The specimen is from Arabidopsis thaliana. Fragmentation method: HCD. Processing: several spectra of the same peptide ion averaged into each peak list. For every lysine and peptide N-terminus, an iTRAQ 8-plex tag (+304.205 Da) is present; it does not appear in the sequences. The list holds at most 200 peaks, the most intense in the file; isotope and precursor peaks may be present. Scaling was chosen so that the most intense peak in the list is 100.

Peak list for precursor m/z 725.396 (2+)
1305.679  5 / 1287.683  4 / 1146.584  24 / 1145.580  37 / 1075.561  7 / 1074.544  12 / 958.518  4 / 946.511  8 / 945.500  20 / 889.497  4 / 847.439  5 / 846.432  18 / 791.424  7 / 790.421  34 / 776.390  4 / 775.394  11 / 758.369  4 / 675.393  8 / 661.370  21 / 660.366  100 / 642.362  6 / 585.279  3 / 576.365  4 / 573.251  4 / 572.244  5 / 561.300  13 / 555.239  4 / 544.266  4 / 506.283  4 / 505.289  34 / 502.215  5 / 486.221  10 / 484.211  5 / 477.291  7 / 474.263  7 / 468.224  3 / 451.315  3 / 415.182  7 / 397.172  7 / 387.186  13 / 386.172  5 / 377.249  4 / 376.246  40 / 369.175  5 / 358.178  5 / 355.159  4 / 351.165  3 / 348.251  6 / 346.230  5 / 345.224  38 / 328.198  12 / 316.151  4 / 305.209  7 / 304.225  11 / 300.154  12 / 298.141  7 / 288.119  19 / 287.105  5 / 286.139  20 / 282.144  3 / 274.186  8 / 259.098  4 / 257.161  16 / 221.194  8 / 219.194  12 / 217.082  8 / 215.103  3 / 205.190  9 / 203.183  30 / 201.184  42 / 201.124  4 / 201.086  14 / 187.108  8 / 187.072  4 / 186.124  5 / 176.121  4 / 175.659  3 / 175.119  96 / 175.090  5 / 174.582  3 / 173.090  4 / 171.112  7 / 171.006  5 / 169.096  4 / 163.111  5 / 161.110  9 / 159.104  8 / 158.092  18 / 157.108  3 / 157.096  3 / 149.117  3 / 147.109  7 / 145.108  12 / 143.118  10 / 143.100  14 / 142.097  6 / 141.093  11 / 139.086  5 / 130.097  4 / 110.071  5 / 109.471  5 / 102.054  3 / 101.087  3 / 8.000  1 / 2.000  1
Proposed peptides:
1. AEVADVSEAVR - 0.99
Mods: only the fixed ones | Molecular formula: C54[13C]7H104N17[15N]O22 | Calculated mass: 1448.7778 Da | Explained intensity: 66% | Taxon: Arabidopsis thaliana | Order not fixed by the main ion series: none
Ions assigned:
102.05  imm(E)
143.12  internal VA-CO
157.11  y1-H2O
158.09  y1-NH3
169.10  internal VS-H2O
171.11  internal VA
173.09  internal EA-CO
175.12  y1
176.12  y1 13C
187.07  internal AD
187.11  internal VS
201.09  internal EA
215.10  internal DV
217.08  internal SE
257.16  y2-NH3
274.19  y2
282.14  internal EVA-H2O
286.14  internal VAD
288.12  internal SEA
298.14  internal VSE-H2O
300.15  internal EVA
305.21  tag ion
316.15  internal VSE
328.20  y3-NH3
345.22  y3
346.23  y3 13C
348.25  a1
376.25  b1
377.25  b1 13C
387.19  internal VSEA
415.18  internal EVAD
474.26  y4
477.29  a2
505.29  b2
506.28  b2 13C
544.27  y5-NH3
561.30  y5
576.37  a3
642.36  y6-H2O
660.37  y6
661.37  y6 13C
675.39  b4
758.37  y7-NH3
775.39  y7
776.39  y7 13C
790.42  b5
791.42  b5 13C
846.43  y8
847.44  y8 13C
889.50  b6
945.50  y9
946.51  y9 13C
958.52  b7-H2O
1074.54  y10
1075.56  y10 13C